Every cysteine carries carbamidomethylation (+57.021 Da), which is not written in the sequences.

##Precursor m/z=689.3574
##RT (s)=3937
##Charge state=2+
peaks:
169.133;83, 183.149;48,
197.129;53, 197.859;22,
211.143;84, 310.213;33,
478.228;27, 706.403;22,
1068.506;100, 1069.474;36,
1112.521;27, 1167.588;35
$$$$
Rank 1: LPVFGSVAEAMEK
Confidence: 90%
Alternatives: -
Molecular formula: C62H100N14O19S; Calculated mass: 1376.7010 Da; Intensity explained: 81%; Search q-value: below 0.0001; Protein match: Succinate--CoA ligase [ADP-forming] subunit alpha (sucD, P9WGC7); Protein positions: 63-75; Neutral mass: 1376.700 Da
Peak annotations: 478.23 y4, 1068.51 y10, 1167.59 y11, 211.14 b2, 310.21 b3, 183.15 a2, 169.13 PV-CO internal, 197.13 PV internal

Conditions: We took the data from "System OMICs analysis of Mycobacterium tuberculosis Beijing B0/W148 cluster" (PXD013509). Sample: Mycobacterium tuberculosis. Recorded for this sample: material: cells; medium: Middlebrook 7H9 with OADC; extract: whole-cell lysate, in-gel trypsin digest. Protease: trypsin. These spectra were measured on Q Exactive.